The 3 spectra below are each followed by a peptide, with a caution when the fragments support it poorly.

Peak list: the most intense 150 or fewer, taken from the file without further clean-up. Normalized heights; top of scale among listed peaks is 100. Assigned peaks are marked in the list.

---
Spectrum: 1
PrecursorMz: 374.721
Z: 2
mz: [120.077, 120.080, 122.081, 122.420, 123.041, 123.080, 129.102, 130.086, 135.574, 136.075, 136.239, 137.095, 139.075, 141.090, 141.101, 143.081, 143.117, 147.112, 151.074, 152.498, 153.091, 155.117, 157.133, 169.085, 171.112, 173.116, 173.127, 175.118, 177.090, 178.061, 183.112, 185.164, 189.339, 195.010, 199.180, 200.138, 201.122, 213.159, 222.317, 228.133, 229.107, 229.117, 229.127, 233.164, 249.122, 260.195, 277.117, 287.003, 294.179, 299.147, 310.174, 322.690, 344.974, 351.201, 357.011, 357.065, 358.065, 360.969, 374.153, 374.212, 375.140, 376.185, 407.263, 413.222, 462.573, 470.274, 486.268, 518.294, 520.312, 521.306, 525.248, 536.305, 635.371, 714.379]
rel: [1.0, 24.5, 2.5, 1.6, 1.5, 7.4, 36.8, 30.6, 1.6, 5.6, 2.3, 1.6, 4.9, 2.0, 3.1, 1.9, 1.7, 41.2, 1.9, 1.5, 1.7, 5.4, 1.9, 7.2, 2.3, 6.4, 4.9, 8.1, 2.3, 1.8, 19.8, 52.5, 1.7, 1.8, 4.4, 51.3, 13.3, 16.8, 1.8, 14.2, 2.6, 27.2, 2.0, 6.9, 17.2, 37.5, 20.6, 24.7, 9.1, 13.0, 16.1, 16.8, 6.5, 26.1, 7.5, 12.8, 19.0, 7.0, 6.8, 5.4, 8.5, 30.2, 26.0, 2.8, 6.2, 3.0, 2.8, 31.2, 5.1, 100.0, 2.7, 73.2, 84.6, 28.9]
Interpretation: not identified

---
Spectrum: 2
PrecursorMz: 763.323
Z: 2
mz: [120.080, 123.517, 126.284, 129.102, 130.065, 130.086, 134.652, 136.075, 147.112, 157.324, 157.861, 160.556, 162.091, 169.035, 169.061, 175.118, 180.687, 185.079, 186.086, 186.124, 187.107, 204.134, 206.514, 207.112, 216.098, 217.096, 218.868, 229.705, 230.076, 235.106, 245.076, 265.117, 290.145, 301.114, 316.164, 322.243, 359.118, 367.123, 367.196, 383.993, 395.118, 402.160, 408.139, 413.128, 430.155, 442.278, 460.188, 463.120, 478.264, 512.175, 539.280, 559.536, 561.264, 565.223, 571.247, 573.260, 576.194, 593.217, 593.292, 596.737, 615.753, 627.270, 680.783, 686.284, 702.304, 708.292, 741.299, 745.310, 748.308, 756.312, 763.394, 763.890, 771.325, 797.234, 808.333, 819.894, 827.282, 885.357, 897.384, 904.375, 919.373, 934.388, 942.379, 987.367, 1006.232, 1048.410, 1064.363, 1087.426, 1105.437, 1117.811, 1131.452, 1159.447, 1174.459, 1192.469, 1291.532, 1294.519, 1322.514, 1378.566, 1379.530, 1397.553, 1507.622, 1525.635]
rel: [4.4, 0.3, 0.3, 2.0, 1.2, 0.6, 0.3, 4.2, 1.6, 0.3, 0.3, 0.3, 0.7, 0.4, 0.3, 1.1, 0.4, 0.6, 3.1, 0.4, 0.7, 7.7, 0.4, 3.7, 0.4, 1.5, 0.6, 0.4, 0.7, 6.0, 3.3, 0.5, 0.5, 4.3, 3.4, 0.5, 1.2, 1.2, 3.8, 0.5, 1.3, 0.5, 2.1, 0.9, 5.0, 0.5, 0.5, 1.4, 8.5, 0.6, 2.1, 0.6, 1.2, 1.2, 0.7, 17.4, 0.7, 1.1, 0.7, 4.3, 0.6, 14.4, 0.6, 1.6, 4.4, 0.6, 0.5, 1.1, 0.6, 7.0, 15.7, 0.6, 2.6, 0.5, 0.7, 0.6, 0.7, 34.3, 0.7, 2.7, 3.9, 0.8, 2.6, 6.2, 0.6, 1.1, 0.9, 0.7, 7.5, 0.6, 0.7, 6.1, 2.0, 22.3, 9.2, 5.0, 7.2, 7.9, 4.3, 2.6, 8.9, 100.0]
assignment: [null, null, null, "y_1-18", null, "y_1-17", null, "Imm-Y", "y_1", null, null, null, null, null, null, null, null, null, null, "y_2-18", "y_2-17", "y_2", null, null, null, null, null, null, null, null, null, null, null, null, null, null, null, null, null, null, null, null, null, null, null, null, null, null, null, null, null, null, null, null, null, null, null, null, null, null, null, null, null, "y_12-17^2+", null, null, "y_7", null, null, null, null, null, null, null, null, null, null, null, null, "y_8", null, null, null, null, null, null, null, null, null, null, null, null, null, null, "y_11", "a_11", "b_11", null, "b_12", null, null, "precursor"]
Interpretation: HPYHSYM(ox)DSTSGK (0.45) or none of these (0.55)

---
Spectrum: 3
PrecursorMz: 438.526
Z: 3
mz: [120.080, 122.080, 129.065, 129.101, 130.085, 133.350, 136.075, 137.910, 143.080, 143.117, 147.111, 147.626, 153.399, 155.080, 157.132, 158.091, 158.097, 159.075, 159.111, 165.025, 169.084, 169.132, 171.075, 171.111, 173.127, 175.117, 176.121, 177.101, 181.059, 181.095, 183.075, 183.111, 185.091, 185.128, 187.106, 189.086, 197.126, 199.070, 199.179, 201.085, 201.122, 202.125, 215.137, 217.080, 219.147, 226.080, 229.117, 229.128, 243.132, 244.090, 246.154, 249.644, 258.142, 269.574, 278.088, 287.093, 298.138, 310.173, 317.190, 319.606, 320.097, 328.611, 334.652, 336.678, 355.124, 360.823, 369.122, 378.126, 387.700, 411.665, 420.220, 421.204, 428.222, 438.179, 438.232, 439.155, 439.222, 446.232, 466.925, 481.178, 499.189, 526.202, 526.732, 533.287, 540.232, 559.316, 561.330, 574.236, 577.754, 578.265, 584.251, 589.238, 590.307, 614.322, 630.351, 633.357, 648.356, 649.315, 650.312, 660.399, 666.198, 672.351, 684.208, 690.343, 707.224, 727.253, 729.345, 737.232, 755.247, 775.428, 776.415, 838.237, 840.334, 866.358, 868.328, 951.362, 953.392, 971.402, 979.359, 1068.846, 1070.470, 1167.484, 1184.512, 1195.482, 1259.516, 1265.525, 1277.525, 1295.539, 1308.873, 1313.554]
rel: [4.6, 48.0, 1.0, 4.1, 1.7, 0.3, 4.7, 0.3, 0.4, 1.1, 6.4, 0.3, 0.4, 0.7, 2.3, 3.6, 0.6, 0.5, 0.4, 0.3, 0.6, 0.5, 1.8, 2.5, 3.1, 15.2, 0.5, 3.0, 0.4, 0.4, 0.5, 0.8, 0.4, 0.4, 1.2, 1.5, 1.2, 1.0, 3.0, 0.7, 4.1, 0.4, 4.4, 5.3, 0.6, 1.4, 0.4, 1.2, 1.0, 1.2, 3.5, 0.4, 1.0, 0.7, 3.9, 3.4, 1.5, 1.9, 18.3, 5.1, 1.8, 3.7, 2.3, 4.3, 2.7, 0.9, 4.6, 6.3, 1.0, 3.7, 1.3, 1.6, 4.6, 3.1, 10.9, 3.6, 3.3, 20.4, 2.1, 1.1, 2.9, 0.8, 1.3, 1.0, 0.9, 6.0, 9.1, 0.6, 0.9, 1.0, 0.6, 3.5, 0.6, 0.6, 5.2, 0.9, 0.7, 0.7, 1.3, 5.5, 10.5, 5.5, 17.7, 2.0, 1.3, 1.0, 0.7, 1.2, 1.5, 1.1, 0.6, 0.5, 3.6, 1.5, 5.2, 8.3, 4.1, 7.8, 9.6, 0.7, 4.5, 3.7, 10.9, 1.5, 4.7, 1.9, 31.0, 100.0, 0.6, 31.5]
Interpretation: unassigned

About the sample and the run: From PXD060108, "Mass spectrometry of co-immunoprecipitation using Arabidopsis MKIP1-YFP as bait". The sample was taken from Arabidopsis thaliana. Proteolysis: trypsin. For these measurements the instrument was Q Exactive. Fragment peaks have been charge-reduced to 1+ wherever their charge could be determined.